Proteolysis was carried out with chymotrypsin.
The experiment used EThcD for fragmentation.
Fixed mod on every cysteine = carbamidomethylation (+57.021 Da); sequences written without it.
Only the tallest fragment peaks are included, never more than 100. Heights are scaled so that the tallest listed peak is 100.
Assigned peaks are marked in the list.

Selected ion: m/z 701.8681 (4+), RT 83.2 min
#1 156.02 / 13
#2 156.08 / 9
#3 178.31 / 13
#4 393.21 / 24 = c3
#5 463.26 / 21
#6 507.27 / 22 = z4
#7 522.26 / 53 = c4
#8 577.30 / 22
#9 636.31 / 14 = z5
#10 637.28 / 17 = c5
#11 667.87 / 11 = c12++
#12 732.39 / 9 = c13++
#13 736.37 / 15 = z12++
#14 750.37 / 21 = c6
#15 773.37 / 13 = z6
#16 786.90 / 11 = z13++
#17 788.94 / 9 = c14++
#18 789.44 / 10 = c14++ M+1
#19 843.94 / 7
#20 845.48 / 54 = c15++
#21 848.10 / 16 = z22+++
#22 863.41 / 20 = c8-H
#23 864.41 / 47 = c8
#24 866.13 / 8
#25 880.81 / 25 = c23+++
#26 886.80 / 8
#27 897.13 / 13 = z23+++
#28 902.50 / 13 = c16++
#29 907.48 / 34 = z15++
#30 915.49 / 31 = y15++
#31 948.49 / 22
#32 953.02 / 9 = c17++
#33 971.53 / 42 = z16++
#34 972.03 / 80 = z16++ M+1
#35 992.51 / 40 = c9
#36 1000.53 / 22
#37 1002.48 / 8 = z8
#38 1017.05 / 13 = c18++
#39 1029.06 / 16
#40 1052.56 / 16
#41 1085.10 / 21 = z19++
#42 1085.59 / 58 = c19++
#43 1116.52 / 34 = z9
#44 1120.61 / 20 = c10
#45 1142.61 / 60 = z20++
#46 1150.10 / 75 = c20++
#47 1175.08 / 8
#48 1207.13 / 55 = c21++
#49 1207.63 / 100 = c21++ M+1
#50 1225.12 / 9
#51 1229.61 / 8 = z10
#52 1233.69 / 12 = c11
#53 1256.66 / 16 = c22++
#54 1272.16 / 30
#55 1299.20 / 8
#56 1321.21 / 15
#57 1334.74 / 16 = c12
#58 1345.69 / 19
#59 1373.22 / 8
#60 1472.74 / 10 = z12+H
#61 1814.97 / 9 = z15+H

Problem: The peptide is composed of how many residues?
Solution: Residue count: 24.

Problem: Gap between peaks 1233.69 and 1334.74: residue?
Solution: The gap comes to 101.05. The residue that fits is threonine (T), residue mass 101.05.

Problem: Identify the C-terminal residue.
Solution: That is tyrosine (Y).

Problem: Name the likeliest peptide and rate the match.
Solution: VFEEDIGGKKLTEIINTQHENVKY, 99%

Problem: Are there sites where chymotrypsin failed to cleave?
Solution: 2, namely after F2 and L11.

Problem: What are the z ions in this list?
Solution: z4, z5, z6, z8, z9, z10, z12, z13, z15, z16, z19, z20, z22 and z23.

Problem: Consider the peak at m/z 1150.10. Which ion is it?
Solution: The peak at m/z 1150.10 is assigned to c20++, which represents the first 20 residues (VFEEDIGGKKLTEIINTQHE), charge 2+.